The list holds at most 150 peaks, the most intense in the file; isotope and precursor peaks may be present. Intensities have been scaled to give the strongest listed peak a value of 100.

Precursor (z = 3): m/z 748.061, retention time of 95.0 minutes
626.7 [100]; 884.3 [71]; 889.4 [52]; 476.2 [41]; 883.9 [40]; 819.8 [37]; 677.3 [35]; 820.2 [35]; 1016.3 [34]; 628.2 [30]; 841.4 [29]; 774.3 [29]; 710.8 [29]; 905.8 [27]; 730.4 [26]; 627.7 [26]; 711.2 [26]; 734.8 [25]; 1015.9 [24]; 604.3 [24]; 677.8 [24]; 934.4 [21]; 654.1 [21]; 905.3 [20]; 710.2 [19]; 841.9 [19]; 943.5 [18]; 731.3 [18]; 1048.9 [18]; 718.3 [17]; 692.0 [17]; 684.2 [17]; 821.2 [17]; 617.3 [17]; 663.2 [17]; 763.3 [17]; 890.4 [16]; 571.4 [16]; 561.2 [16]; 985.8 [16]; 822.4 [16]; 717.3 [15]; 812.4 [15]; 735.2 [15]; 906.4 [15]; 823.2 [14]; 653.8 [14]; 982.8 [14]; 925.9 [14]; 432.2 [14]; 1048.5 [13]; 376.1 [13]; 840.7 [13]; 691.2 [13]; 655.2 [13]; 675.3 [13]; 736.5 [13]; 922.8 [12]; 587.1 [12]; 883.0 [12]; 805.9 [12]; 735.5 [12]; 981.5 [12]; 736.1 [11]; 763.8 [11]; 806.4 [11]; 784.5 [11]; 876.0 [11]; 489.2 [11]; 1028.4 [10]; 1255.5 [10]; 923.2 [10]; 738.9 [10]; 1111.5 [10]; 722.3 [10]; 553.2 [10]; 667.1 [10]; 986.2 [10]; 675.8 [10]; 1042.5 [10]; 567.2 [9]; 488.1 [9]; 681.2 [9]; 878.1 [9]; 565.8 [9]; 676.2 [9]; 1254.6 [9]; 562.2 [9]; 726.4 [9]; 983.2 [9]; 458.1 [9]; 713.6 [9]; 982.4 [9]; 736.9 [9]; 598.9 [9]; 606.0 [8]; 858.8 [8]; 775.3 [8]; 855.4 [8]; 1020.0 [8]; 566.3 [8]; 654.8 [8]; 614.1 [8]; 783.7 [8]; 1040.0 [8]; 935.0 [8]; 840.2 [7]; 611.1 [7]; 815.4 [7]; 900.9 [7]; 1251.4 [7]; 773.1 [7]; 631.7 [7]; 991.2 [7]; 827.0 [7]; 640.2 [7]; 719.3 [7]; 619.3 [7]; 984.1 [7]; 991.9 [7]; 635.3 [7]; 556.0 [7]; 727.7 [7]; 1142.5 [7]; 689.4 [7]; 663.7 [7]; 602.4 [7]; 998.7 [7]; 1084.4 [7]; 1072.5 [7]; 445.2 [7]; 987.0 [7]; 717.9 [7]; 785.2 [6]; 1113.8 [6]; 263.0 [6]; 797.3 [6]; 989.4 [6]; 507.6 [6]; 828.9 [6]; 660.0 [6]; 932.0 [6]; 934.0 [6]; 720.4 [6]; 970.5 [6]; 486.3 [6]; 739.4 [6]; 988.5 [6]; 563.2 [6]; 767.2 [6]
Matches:
- GLVNLYHAIC[Carbamidomethyl]IVDGIQPTMK (99%)
Modified residues: carbamidomethylation on C10
Explained intensity: 22%
Cleavages seen: 11 of 19
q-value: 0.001
Measured neutral mass: 2241.161 Da
Order taken from the database: G1-H7, A8-I9, P17-T18
Ion assignments:
476.2 y4
571.4 b10^2+
604.3 y5
677.3 b12^2+
717.3 y6
734.8 b13^2+
763.3 b14^2+
774.3 y7
775.3 y7 isotope
797.3 b7
819.8 b15^2+
884.3 b16^2+
889.4 y8
890.4 y8 isotope
970.5 y9-18
981.5 b9
982.4 b9 isotope
983.2 b18^2+
988.5 y9
1048.5 b19^2+
1254.6 b11

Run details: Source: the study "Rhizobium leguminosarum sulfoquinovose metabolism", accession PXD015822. Derived from Rhizobium cf. leguminosarum. Conditions of this sample: material: whole cell lysate; treatment: sulfoquinovose. The digesting enzyme was trypsin. Run on LTQ Orbitrap Elite, fragmented with CID. Fragment m/z values are accurate only to about 0.5.